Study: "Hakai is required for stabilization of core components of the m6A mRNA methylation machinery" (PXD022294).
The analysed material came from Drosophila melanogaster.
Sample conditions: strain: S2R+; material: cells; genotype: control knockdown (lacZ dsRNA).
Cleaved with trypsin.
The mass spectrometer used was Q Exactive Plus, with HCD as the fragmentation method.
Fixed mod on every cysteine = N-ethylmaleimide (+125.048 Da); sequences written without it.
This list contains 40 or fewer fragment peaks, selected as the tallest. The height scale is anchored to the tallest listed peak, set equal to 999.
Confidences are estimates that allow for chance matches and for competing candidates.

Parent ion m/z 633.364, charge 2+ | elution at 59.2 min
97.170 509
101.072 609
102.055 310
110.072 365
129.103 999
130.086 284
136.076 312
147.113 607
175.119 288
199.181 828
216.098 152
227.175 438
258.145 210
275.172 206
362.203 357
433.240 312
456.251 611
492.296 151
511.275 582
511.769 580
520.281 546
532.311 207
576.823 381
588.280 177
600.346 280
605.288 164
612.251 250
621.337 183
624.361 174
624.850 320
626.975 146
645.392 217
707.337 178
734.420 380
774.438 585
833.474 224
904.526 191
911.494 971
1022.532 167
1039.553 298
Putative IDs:
#1 LLQHEIVASQK, 99%
Molecular formula: C56H96N16O17 | Bonds covered: 10 of 10 | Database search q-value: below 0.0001 | From protein: Huntingtin interacting protein 1 (Hip1, Q8MQJ8) | Location: 952-962 | Stretches of unproven order: none
Fragment annotation:
immonium Q 101.07
immonium E 102.06
immonium H 110.07
y1-H2O 129.10
y1-NH3 130.09
y1 147.11
a2 199.18
internal SQ 216.10
b2 227.18
y2-NH3 258.15
y2 275.17
y3 362.20
y4 433.24
y8++ 456.25
b4 492.30
y9-H2O++ 511.28
y9-NH3++ 511.77
y9++ 520.28
y5 532.31
y10++ 576.82
b5 621.34
parent-H2O++ 624.36
parent-NH3++ 624.85
y6 645.39
b6 734.42
y7 774.44
b8 904.53
y8 911.49
y9-NH3 1022.53
y9 1039.55